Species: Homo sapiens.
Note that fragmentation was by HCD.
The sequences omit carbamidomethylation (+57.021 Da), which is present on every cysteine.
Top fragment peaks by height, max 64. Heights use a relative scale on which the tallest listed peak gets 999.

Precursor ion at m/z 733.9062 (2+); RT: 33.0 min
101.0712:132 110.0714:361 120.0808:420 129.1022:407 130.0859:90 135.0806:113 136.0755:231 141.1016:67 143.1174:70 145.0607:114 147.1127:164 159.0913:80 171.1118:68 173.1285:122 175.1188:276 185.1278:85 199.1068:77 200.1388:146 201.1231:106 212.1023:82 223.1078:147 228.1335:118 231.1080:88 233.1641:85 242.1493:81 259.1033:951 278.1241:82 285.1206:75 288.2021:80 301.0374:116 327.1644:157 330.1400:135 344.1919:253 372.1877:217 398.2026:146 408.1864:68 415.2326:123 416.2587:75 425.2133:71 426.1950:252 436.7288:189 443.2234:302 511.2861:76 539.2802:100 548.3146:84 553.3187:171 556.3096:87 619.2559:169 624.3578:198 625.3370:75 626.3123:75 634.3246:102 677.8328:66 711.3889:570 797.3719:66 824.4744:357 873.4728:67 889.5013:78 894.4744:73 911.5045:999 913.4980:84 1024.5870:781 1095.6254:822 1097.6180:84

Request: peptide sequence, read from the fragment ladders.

A neutral mass of 1465.798 Da follows from the precursor at m/z 733.9062 with charge 2+.

y series (read from the C-terminus; start 19.018, water plus a proton):
y1 175.1188: +156.1010 = R
y2 288.2021: +113.0833 = L/I
y3 416.2587: +128.0566 = Q
y4 553.3187: +137.0600 = H
y5 624.3578: +71.0391 = A
y6 711.3889: +87.0311 = S
y7 824.4744: +113.0855 = L/I
y8 911.5045: +87.0301 = S
y9 1024.5870: +113.0825 = L/I
y10 1095.6254: +71.0384 = A
Subtracting the last y ion from MH+: 371.18 = a gap of unknown composition

Start at 1.007 (a proton) and follow the b series from the N-terminus:
b2 145.0607: +144.0534 = maybe G + S; order not shown
b3 259.1033: +114.0426 = N
b4 372.1877: +113.0844 = L/I
b5 443.2234: +71.0357 = A
b6 556.3096: +113.0862 = L/I

These steps get as far as [144.0534]NLALSLSAHQLR, leaving the gaps open. Each L may be isoleucine.

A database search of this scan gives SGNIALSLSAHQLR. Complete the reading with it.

SG accounts for the 144.0534 gap (calc. 144.053).
The whole peptide comes to 1465.800 Da, against 1465.798 measured.

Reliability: high
Fragment ions: immonium Q at 101.0712, immonium H at 110.0714, b2 at 145.0607, internal-LS-CO at 173.1285, y1 at 175.1188, internal-IA at 185.1278, internal-NI-CO at 200.1388, internal-LS at 201.1231, internal-NI at 228.1335, a3 at 231.1080, internal-QL at 242.1493, b3 at 259.1033, y2 at 288.2021, a4 at 344.1919, b4 at 372.1877, a5 at 415.2326, y3 at 416.2587, b5-H2O at 425.2133, b5-NH3 at 426.1950, b5 at 443.2234, b6-NH3 at 539.2802, y10++ at 548.3146, y4 at 553.3187, b6 at 556.3096, y5 at 624.3578, b7-NH3 at 626.3123, y6 at 711.3889, y7 at 824.4744, y8-NH3 at 894.4744, y8 at 911.5045, y9 at 1024.5870, y10 at 1095.6254